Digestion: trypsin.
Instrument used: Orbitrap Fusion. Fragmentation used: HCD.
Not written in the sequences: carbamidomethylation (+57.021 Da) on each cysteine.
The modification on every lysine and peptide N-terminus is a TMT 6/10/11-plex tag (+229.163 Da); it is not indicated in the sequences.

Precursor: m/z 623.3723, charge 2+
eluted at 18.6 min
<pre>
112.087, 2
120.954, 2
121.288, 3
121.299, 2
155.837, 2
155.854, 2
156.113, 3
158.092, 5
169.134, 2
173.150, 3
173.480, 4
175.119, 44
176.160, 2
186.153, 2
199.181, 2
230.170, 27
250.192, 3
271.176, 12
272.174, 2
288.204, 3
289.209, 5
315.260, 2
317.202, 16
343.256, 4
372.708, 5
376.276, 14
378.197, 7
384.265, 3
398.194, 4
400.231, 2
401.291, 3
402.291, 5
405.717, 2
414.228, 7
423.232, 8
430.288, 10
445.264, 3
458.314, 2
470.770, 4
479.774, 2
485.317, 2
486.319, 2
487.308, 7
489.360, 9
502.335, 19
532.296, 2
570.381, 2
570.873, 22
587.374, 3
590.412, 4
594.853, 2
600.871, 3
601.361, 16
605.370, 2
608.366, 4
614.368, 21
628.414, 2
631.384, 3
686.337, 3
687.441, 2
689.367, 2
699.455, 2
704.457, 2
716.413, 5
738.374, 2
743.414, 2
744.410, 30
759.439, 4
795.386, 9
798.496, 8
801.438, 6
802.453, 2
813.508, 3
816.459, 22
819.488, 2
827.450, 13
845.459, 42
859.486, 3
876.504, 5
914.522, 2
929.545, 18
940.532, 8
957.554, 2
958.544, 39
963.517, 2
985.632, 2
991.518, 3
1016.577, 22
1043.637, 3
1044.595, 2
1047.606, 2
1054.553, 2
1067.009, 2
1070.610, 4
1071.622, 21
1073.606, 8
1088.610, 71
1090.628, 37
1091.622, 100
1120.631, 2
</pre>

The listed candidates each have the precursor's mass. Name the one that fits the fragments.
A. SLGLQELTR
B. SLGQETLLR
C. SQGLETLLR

B
b and y ions that find a matching peak: 8 for A, 15 for B and 12 for C.

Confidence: 0.99
Interpreted peaks: Imm-R-NH3 = 112.087, y1-NH3+ = 158.092, y1+ = 175.119, cleaved tag = 230.170, y2-NH3+ = 271.176, y2+ = 288.204, a1+ = 289.209, b1+ = 317.202, y3-NH3+ = 384.265, y3+ = 401.291, a2+ = 402.291, b2+ = 430.288, b3+ = 487.308, y4+ = 502.335, precursor-H2O++ = 614.368, y5+ = 631.384, a5+ = 716.413, b5+ = 744.410, y6+ = 759.439, y7+ = 816.459, b6-H2O+ = 827.450, b6+ = 845.459, y8+ = 929.545, b7-H2O+ = 940.532, b7+ = 958.544, a8+ = 1043.637, b8+ = 1071.622